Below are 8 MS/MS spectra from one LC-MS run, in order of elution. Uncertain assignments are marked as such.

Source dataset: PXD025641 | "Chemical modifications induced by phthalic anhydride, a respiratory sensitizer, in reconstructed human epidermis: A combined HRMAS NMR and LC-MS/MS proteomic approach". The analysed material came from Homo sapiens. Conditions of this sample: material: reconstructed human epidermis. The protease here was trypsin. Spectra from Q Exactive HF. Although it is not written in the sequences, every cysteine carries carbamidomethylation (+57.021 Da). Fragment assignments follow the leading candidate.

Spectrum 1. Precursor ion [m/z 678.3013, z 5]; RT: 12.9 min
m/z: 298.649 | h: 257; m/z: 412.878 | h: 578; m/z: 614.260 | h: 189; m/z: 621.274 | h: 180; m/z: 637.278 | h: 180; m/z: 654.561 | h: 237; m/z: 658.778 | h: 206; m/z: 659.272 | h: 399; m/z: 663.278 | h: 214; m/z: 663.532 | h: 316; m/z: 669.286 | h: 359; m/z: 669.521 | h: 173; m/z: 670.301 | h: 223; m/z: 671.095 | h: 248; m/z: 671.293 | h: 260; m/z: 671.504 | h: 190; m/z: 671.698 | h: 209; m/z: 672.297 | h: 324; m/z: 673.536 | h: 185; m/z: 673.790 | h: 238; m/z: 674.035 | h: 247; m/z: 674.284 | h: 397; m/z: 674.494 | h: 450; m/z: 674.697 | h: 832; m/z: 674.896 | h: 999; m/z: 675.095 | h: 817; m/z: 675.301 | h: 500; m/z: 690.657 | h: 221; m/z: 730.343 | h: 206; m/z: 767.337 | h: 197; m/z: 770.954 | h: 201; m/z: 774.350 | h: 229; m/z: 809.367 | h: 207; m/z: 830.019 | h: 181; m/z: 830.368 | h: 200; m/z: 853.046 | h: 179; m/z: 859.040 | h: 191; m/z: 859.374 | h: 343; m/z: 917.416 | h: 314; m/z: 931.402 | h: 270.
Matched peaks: y14^2 (730.343), y16^2 +AS (809.367), y18^2 +SE (917.416), y20^3 +VH (690.657), y24^3 (830.019), y25^3 +S (859.040), b5^2 (298.649), b12^2 (659.272), b17^3 (614.260), precursor-18^5 (674.494), precursor-17^5 (674.697), precursor-17^5 M+1 (674.896), precursor-17^5 M+2 (675.095), precursor-17^5 M+3 (675.301), y25^3 M+1 (859.374)
Shortlist:
* QRSSHSESSDSEVHSEASPTHSGHTHSQAGSR at M+1	0.85

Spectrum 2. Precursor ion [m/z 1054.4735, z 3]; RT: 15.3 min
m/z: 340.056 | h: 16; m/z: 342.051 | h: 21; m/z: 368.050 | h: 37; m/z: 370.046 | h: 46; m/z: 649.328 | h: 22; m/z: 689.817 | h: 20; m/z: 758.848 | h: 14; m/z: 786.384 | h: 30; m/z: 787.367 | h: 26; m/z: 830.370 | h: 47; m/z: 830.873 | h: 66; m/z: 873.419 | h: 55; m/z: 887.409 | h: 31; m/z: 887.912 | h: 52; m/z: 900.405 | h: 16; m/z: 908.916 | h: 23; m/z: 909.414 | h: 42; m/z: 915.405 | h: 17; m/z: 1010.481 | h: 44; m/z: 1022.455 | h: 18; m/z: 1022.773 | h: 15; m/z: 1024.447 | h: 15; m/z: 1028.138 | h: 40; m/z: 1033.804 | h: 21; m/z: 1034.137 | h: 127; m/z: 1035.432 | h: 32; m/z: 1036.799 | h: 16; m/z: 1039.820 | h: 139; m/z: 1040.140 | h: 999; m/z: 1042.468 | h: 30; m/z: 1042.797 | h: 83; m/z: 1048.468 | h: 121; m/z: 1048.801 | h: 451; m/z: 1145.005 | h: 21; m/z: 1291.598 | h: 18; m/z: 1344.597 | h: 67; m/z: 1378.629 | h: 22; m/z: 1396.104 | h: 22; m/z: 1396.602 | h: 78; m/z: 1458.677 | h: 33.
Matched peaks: no ion series assigned
Shortlist: no peptide assigned

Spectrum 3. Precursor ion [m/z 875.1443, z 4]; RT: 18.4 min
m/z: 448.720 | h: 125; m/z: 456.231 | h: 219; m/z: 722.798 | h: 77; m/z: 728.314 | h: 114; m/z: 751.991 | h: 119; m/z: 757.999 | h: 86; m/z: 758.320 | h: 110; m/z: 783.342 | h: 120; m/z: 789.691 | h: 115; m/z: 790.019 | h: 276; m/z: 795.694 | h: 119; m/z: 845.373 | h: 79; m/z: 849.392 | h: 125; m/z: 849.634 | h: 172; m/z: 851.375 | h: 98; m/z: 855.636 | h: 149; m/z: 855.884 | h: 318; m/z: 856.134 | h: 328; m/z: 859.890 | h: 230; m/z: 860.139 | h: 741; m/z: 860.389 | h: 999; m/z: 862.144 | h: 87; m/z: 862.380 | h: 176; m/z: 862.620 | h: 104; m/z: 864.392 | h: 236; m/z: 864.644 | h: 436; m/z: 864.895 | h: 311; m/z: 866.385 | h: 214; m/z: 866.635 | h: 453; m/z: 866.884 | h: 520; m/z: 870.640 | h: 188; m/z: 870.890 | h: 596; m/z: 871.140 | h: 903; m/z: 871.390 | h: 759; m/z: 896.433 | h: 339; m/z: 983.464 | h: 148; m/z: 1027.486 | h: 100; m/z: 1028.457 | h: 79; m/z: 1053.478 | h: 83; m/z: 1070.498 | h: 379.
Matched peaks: y4 (456.231), b17^2 (859.890), b22^3 (757.999), b14-17^2 (722.798), b15-17^2 (758.320), b17-17^2 (851.375), precursor-17^4 (870.640), b17^2 M+1 (860.389), precursor-17^4 M+1 (870.890), precursor-17^4 M+2 (871.140), precursor-17^4 M+3 (871.390)
Shortlist:
* QSGTHHTESSSHGQAVSSHEQ[+0.9840]ARSSPGERHGSR at M+1	0.15
* QSGTHHTESSSHGQ[+0.9840]AVSSHEQARSSPGERHGSR at M+1	0.15
* QSGTHHTESSSHGQAVSSHEQARSSPGERHGSR at M+2	0.15
* Q[+0.9840]SGTHHTESSSHGQAVSSHEQARSSPGERHGSR at M+1	0.10
A deamidated peptide is hard to tell from a heavier isotope of the unmodified one.

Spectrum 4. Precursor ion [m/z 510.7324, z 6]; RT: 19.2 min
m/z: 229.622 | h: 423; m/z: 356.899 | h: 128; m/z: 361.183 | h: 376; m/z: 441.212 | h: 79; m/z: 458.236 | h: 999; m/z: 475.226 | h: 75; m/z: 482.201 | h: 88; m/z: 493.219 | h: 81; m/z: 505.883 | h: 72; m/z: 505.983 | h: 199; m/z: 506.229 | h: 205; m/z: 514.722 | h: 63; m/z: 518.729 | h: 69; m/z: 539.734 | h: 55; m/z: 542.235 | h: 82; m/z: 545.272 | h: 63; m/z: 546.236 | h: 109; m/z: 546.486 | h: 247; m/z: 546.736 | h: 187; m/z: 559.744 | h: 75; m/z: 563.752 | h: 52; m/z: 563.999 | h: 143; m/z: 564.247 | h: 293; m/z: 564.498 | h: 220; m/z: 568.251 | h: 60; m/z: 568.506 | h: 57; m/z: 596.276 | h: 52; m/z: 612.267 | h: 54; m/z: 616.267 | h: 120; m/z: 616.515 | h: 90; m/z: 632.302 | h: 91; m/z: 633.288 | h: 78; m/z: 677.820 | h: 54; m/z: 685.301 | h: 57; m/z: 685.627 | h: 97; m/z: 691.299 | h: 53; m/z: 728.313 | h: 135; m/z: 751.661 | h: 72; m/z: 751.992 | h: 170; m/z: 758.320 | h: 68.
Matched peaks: y3 +GER (361.183), y4 +P (458.236), y4^2 (229.622), y5 +S (545.272), y6 +S (632.302), y4-17 (441.212), b5-18 (493.219), b15-18^2 (758.320), internal SHEQ (482.201)
Shortlist:
* QSGTHHTESSSHGQ[+0.9840]AVSSHEQARSSPGER	0.20
* QSGTHHTESSSHGQAVSSHEQ[+0.9840]ARSSPGER	0.20
* QSGTHHTESSSHGQAVSSHEQARSSPGER at M+1	0.15
* Q[+0.9840]SGTHHTESSSHGQAVSSHEQARSSPGER	0.05
A deamidated peptide is hard to tell from a heavier isotope of the unmodified one.

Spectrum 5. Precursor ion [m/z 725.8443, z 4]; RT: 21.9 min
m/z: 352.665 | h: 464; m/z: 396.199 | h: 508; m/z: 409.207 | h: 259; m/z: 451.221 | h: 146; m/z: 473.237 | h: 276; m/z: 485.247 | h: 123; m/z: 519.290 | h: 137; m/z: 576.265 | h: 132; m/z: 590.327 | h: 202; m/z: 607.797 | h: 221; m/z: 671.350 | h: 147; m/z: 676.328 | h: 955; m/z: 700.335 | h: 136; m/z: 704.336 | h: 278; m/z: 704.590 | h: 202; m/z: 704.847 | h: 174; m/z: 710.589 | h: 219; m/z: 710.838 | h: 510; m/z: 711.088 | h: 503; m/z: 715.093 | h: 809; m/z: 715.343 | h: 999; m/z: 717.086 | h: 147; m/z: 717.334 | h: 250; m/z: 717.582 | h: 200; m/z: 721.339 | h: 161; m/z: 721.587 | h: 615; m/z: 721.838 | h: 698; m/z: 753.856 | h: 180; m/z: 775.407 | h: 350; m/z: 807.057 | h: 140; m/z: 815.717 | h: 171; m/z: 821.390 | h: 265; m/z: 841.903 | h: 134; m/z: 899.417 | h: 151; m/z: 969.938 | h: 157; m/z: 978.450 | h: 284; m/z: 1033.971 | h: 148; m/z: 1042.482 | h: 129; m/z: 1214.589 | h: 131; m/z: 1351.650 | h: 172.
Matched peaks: y5 (519.290), y6 +A (590.327), y8 +GQ (775.407), y10^2 +GH (485.247), y13 +SGT (1214.589), y13^2 (607.797), y14 +H (1351.650), y14^2 (676.328), y14^3 (451.221), y24^3 (821.390), b6^2 (352.665), b7^2 +L (409.207), b8^2 +Q (473.237), precursor-17^4 (721.339), precursor-17^4 M+1 (721.587), precursor-17^4 M+2 (721.838)
Shortlist:
* HGSRHQ[+0.9840]LQSADSSRHSGTGHGQASSAVR at M+1	0.85

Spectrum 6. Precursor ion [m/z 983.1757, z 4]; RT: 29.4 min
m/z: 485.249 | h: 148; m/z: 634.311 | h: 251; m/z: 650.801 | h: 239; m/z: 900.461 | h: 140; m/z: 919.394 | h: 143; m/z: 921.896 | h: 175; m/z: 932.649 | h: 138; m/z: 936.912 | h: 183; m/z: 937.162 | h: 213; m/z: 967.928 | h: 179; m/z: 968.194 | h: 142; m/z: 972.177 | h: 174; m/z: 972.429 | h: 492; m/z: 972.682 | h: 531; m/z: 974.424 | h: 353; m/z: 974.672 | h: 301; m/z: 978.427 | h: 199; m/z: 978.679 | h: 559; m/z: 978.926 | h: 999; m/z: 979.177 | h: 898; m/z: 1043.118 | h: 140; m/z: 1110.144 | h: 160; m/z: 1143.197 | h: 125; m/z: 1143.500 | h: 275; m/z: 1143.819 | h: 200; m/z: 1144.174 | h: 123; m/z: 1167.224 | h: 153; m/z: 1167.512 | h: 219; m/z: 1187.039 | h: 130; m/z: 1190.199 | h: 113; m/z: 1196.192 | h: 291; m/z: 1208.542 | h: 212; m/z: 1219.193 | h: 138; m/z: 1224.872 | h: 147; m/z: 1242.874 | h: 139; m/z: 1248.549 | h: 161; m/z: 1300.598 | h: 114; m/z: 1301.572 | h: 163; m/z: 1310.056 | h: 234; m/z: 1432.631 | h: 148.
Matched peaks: y5 (485.249), y9 (900.461), y14 (1432.631), y18^2 (921.896), y27^2 (1310.056), b26^2 (1248.549), precursor-17^4 (978.427), precursor-17^4 M+1 (978.679), precursor-17^4 M+2 (978.926), precursor-17^4 M+3 (979.177)
Shortlist:
* GQASSAVSDRGHRGSSGSQASDSEGHSENSDTQSVSGHGK at M+2	0.25
* GQ[+0.9840]ASSAVSDRGHRGSSGSQASDSEGHSENSDTQSVSGHGK at M+1	0.15
* GQASSAVSDRGHRGSSGSQ[+0.9840]ASDSEGHSENSDTQSVSGHGK at M+1	0.10
A deamidated peptide is hard to tell from a heavier isotope of the unmodified one.

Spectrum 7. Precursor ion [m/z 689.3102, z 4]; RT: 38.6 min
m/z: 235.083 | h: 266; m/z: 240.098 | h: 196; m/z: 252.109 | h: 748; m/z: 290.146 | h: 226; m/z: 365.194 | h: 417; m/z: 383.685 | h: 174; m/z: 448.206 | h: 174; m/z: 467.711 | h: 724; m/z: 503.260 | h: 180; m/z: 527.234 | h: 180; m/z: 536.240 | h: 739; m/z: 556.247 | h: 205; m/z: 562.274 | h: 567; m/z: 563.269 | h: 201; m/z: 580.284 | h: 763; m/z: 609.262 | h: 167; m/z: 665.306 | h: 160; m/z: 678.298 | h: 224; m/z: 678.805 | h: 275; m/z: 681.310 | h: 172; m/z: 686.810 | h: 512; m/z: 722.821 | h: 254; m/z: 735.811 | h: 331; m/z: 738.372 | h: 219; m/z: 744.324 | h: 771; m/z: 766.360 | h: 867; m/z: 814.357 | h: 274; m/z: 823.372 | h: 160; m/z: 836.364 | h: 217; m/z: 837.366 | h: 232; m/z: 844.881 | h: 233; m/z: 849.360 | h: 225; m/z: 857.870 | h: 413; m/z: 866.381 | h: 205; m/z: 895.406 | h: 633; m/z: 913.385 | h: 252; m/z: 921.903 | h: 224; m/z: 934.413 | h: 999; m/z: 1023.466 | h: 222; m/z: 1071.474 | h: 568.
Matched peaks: y2 +DR (290.146), y4 +HE (556.247), y7 +GSH (837.366), y8 +P (934.413), y8^2 (467.711), y9 +H (1071.474), y9^2 (536.240), b2 +NH (252.109), b3 +L (365.194), b6 +GSA (580.284), b7 +W (766.360), b7^2 (383.685), b8 +E (895.406), b8^2 (448.206), b9 +Q (1023.466), y9-18^2 (527.234), b2-17 (235.083), b6-18 (562.274), a7 (738.372)
Shortlist:
* NHLGSAWEQSRDGSRHPGSHHEDR at M+2	0.60
* NHLGSAWEQ[+0.9840]SRDGSRHPGSHHEDR at M+1	0.30
A deamidated peptide is hard to tell from a heavier isotope of the unmodified one.

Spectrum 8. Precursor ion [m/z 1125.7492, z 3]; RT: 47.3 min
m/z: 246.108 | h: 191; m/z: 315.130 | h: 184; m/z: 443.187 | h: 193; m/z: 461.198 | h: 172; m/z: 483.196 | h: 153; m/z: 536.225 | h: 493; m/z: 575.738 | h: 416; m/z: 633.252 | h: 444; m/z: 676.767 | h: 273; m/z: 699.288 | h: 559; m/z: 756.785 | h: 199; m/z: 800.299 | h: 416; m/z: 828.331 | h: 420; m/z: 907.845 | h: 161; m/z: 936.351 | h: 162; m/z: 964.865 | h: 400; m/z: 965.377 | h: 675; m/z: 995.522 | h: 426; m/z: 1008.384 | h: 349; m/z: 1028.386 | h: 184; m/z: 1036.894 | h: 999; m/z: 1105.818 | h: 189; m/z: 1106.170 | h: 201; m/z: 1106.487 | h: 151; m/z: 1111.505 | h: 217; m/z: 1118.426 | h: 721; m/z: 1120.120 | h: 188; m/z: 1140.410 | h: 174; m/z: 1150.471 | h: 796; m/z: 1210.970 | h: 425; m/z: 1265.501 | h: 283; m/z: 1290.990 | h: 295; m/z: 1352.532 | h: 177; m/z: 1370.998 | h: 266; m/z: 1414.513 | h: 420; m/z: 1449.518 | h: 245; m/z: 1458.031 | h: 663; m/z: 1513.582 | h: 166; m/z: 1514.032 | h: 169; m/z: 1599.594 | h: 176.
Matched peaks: y5 (536.225), y6 +Y (699.288), y7 +E (828.331), y8^2 +H (483.196), y10 +GQ (1150.471), y10^2 (575.738), y11 +N[+0.9840] (1265.501), y11^2 (633.252), y12 +S (1352.532), y12^2 (676.767), y13^2 +C (756.785), y14 +S (1599.594), y14^2 (800.299), y16^2 +SQ (907.845), y17^2 +G (936.351), y18^2 +G (964.865), y19^2 +S (1008.384), y20^2 +G (1036.894), y21^2 +Y (1118.426), y23^2 +GQ (1210.970), y24^2 +C (1290.990), y25^2 +C (1370.998), y26^2 +S (1414.513), y27^2 +S (1458.031), b3 +TGS (246.108), b5 +SQ (461.198), b11 (1140.410), y20-17^2 (1028.386), y27-17^2 (1449.518), b4-18 (315.130), b5-18 (443.187)
Shortlist:
* TGSSQSSCCGQYGSGGSQSCSN[+0.9840]GQHEYGSCGR	0.99